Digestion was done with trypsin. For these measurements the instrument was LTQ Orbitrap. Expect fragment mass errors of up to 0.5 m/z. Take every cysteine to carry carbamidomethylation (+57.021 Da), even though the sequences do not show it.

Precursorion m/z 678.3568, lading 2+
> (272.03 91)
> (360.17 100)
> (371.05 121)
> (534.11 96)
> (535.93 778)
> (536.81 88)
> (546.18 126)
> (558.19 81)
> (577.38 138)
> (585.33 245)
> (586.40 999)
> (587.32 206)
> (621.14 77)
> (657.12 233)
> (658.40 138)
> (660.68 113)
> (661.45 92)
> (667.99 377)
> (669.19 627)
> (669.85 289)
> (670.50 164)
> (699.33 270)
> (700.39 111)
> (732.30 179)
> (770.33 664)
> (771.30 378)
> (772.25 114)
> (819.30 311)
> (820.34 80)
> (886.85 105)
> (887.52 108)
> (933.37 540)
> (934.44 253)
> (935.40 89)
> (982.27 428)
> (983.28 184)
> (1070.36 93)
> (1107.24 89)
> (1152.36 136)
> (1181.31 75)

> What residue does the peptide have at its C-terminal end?
Residue: arginine (R).

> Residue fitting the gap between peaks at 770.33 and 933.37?
A gap of 163.04 fits tyrosine (Y), residue mass 163.06.

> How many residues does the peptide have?
Number of residues: 12.

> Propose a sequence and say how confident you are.
ALTHYANPALER
Reliability: 0.99

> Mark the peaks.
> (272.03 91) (none)
> (360.17 100) (none)
> (371.05 121) (none)
> (534.11 96) (none)
> (535.93 778) (y9²⁺)
> (536.81 88) (none)
> (546.18 126) (none)
> (558.19 81) (a5)
> (577.38 138) (y10-H2O²⁺)
> (585.33 245) (y5)
> (586.40 999) (y10²⁺)
> (587.32 206) (none)
> (621.14 77) (none)
> (657.12 233) (b6)
> (658.40 138) (none)
> (660.68 113) (none)
> (661.45 92) (none)
> (667.99 377) (none)
> (669.19 627) (precursor-H2O²⁺)
> (669.85 289) (none)
> (670.50 164) (none)
> (699.33 270) (y6)
> (700.39 111) (y6 13C)
> (732.30 179) (none)
> (770.33 664) (y7)
> (771.30 378) (none)
> (772.25 114) (none)
> (819.30 311) (none)
> (820.34 80) (none)
> (886.85 105) (none)
> (887.52 108) (none)
> (933.37 540) (y8)
> (934.44 253) (y8 13C)
> (935.40 89) (none)
> (982.27 428) (none)
> (983.28 184) (none)
> (1070.36 93) (y9)
> (1107.24 89) (none)
> (1152.36 136) (none)
> (1181.31 75) (none)